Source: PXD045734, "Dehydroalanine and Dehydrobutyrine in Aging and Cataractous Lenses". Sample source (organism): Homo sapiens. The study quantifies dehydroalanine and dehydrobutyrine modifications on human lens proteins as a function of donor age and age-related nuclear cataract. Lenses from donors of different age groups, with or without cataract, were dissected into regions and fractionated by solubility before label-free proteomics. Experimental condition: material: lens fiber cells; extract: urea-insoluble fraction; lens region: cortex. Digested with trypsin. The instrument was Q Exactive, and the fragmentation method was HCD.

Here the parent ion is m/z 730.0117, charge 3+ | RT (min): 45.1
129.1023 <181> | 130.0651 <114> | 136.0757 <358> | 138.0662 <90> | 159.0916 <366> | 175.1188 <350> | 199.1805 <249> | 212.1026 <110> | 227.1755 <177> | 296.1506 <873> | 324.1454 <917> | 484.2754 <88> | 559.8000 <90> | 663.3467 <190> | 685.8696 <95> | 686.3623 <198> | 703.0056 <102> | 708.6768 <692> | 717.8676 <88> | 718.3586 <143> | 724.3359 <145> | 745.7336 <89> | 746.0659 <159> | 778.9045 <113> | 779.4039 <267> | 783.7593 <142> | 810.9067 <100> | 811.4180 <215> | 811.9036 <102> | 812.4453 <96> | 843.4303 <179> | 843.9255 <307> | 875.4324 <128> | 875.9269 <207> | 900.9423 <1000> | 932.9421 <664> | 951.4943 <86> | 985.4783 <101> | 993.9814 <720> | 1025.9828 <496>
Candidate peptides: {"HWN[Deamidated]EWGAFQPQM[Oxidation]QSLRR": 0.65, "HWN[Deamidated]EWGAFQP[Oxidation]QMQSLRR": 0.10}
Precursor neutral mass: 2187.013 Da
Ions assigned (top candidate):
129.1023 <181> none | 130.0651 <114> none | 136.0757 <358> none | 138.0662 <90> none | 159.0916 <366> imm W | 175.1188 <350> y1 | 199.1805 <249> none | 212.1026 <110> none | 227.1755 <177> none | 296.1506 <873> a2 | 324.1454 <917> b2 | 484.2754 <88> none | 559.8000 <90> none | 663.3467 <190> none | 685.8696 <95> y12-64^2 | 686.3623 <198> none | 703.0056 <102> none | 708.6768 <692> precursor-64^3 | 717.8676 <88> y12^2 | 718.3586 <143> none | 724.3359 <145> precursor-17^3 | 745.7336 <89> none | 746.0659 <159> none | 778.9045 <113> y13-64^2 | 779.4039 <267> none | 783.7593 <142> none | 810.9067 <100> y13^2 | 811.4180 <215> none | 811.9036 <102> none | 812.4453 <96> none | 843.4303 <179> y14-64^2 | 843.9255 <307> y14-64^2 isotope | 875.4324 <128> y14^2 | 875.9269 <207> y14^2 isotope | 900.9423 <1000> y15-64^2 | 932.9421 <664> y15^2 | 951.4943 <86> none | 985.4783 <101> none | 993.9814 <720> y16-64^2 | 1025.9828 <496> y16^2